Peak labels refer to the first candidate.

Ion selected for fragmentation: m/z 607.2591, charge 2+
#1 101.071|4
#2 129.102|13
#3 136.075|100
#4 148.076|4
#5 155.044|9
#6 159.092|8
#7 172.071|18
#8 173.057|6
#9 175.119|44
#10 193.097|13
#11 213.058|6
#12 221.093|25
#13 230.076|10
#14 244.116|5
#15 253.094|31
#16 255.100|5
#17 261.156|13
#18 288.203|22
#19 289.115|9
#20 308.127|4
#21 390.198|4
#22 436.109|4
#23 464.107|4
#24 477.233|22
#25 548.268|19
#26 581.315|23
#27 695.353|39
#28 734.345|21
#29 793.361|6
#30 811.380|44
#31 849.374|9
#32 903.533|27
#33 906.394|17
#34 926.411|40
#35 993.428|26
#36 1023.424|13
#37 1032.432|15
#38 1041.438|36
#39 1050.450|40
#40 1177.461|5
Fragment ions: 261.156 is y2 | 390.198 is y3 | 477.233 is y4 | 548.268 is y5 | 734.345 is y6 | 849.374 is y7 | 906.394 is y8 | 993.428 is y9 | 1050.450 is y10 | 221.093 is b2 | 308.127 is b3 | 129.102 is y1-H2O | 1032.432 is y10-H2O | 193.097 is a2 | 173.057 is internal GD | 136.075 is imm. Y | 159.092 is imm. W
Peptide candidates:
- YGSGDWASENK: near certain
Matched intensity: 46% | Backbone bonds with an ion: 9 of 10 | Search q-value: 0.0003 | Measured neutral mass: 1212.504 Da

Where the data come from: Enzyme used for proteolysis: trypsin.